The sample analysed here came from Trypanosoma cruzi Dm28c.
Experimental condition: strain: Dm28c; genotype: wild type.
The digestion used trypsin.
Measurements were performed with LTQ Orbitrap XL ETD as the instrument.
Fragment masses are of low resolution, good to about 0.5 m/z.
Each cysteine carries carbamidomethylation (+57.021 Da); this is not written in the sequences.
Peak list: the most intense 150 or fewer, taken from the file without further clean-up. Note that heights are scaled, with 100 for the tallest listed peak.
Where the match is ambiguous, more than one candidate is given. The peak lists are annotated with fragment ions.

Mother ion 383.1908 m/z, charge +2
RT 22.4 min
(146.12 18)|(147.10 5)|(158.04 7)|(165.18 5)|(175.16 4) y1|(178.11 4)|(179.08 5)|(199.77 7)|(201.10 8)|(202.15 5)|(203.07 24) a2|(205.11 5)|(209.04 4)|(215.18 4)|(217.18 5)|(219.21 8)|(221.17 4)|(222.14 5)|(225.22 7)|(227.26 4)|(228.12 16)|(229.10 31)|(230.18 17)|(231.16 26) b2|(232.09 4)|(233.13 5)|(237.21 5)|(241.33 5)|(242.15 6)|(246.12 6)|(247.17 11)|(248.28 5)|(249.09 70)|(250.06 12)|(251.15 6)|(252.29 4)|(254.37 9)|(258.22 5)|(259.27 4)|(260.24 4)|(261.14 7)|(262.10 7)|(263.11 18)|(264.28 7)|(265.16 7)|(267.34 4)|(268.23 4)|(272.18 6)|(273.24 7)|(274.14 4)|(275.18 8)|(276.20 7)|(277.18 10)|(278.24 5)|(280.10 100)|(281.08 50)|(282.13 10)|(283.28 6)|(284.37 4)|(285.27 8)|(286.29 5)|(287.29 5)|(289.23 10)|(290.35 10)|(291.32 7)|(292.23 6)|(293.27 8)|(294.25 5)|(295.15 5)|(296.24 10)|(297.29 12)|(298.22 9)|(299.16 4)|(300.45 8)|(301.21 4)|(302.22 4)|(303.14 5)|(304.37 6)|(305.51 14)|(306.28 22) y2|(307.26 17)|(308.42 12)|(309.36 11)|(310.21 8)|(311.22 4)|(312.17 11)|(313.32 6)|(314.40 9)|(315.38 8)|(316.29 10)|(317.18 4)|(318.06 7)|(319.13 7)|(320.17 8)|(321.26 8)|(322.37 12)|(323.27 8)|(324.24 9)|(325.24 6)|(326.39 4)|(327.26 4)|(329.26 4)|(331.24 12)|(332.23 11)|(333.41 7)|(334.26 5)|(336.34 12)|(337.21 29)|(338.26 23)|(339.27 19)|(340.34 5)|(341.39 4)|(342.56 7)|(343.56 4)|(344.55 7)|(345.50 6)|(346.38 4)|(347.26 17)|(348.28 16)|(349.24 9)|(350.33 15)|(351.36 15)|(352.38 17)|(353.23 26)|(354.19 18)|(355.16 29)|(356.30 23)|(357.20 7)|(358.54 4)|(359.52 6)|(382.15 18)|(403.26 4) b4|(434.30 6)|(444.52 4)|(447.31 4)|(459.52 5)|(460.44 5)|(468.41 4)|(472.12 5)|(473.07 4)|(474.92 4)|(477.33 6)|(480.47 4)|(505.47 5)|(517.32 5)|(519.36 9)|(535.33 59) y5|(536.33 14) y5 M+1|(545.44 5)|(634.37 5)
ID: MVTAGMR (moderate, 80%)